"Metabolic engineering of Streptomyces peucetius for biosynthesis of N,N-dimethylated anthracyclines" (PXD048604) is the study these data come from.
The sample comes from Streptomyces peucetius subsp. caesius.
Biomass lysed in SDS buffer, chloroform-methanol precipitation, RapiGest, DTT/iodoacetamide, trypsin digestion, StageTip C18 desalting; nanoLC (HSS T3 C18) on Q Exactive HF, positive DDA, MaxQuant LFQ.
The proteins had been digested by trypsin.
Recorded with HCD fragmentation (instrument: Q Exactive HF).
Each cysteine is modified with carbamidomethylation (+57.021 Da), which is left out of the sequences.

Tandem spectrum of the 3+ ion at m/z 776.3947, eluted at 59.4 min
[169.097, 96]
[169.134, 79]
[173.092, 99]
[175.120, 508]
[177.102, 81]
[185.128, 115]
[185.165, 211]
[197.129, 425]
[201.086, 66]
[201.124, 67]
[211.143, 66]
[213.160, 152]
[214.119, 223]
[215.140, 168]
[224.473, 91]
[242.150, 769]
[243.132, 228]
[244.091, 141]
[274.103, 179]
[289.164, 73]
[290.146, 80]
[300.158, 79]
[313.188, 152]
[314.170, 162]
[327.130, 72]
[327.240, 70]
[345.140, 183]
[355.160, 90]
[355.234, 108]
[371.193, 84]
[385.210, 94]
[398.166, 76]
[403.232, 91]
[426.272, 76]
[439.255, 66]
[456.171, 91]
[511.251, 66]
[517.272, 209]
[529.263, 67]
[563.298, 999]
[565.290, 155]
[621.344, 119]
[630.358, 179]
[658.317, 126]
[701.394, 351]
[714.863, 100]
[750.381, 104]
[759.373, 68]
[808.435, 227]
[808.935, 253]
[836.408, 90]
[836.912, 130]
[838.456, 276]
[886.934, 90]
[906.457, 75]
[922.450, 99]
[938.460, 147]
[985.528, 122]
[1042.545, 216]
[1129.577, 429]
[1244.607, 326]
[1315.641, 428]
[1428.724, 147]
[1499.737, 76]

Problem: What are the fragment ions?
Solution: y1 +R = 175.120 | y2 +D = 290.146 | y3 +L = 403.232 | y4 +N = 517.272 | y5 +L = 630.358 | y6 +A = 701.394 | y7 +H = 838.456 | y8 +F = 985.528 | y9 +G = 1042.545 | y10 +S = 1129.577 | y10^2 = 565.290 | y11 +D = 1244.607 | y12 +A = 1315.641 | y12^2 = 658.317 | y13 +L = 1428.724 | y13^2 = 714.863 | y14^2 +A = 750.381 | y17^2 +TQD = 922.450 | int ADS = 274.103 | int DAL = 300.158 | int LEA = 314.170 | int TQD-18 = 327.130 | int TQD = 345.140 | int DALA = 371.193

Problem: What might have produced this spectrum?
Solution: AVLEATQDALADSGFHALNLDR
Match confidence: near certain, 98%
Other candidates: none in contention

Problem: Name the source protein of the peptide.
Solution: TetR/AcrR family transcriptional regulator (OGH68_23065, A0ABY6IAN2), residues 26 to 47.

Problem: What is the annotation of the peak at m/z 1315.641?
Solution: Peak m/z 1315.641 -> y12: the last 12 residues (ADSGFHALNLDR), charge 1+.

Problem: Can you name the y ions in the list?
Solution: y1, y2, y3, y4, y5, y6, y7, y8, y9, y10, y11, y12, y13, y14 and y17.